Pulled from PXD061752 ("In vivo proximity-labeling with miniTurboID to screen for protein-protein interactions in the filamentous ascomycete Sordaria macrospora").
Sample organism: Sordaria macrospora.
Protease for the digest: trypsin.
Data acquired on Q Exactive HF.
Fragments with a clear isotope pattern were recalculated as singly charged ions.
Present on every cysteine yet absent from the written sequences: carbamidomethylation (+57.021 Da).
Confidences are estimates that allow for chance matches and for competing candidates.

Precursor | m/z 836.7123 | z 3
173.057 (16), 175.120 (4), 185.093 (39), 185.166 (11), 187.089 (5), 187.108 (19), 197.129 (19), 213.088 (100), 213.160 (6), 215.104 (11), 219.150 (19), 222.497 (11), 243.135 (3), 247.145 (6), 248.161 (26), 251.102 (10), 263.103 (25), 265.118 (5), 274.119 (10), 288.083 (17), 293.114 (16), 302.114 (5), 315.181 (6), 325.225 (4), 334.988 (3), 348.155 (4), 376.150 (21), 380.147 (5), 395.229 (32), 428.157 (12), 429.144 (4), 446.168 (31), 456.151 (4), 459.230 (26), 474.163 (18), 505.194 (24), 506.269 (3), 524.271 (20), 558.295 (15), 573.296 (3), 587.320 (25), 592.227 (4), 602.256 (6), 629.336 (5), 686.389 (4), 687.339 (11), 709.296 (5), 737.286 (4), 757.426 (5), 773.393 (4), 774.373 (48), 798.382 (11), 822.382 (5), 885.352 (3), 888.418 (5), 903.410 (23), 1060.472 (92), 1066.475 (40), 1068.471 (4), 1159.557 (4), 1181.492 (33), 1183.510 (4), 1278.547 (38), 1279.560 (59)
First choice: GDDWKPVFDVAPDYESYEFTK
Chance of being right: 99%
PTMs: none; Chemical formula: C117H158N24O38; Calculated mass: 2507.1169 Da; Intensity explained: 84%; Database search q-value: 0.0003; Species: Sordaria macrospora; Order not shown by the fragments: G1-D2, P6-V7, F8-D9, T20-K21
Fragment matches: y(2) +TK (248.161), y(3) +F (395.229), y(4) +E (524.271), y(5) +Y (687.339), y(6) +S (774.373), y(7) +E (903.410), y(8) +Y (1066.475), y(9) +D (1181.492), y(10) +P (1278.547), b(2) +GD (173.057), b(3) +D (288.083), b(4) +W (474.163), b(5) +K (602.256), b(7) +PV (798.382), b(9) +FD (1060.472), b(10) +V (1159.557), y(4)-H2O (506.269), b(4)-H2O (456.151), b(5)-NH3++ (293.114), a(4) (446.168), int PD-CO (185.093), int DV-CO (187.108), int PV (197.129), int PD (213.088), int DV (215.104), int VF-CO (219.150), int VF (247.145), int SY (251.102), int FD (263.103), int DW-CO (274.119), int DW (302.114), int WK (315.181), int KPV (325.225), int PDY (376.150), int YES (380.147), int PDYE (505.194), int PVFDV (558.295), int PDYES (592.227), y(10) iso1 (1279.560)